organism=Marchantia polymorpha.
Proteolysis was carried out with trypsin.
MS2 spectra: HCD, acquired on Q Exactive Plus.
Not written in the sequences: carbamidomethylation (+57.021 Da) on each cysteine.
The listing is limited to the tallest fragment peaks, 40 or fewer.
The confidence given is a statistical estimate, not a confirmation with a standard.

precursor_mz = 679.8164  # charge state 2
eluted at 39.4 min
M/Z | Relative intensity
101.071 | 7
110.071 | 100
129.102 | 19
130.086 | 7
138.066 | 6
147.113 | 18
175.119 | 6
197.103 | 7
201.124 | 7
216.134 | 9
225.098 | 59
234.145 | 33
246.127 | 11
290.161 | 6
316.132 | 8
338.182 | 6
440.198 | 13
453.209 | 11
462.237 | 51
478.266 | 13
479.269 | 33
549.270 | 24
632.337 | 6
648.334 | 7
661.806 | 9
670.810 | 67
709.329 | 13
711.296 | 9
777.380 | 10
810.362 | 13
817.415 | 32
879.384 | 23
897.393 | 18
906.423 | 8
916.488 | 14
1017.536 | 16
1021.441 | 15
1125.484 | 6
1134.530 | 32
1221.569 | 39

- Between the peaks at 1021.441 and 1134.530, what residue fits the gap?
  The step is 113.089; leucine or isoleucine (L/I) has residue mass 113.084 and matches it.

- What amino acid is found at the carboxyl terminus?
  That is lysine (K).

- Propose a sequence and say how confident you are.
  - HSLDEEVSPMSK - 0.99

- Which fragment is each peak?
  imm. H at 110.071; precursor-H2O++ at 670.810; b2 at 225.098; y4 at 462.237; y11 at 1221.569; y2 at 234.145; y10 at 1134.530; y5 at 549.270; b8-H2O at 879.384; y1-H2O at 129.102; b8 at 897.393; y1 at 147.113; y9 at 1021.441; b8-H2O++ at 440.198; b7 at 810.362; b4 at 453.209; y7 at 777.380; y2-H2O at 216.134; b6 at 711.296; SPM internal at 316.132; y8 at 906.423; SL internal at 201.124; y6 at 648.334; y1-NH3 at 130.086; a2 at 197.103; b3 at 338.182; b10 at 1125.484
Probably co-isolated: LTQTVGQTEGGLR (2+), giving y1 at 175.119; y6 at 632.337; y8 at 817.415; y9 at 916.488; y10 at 1017.536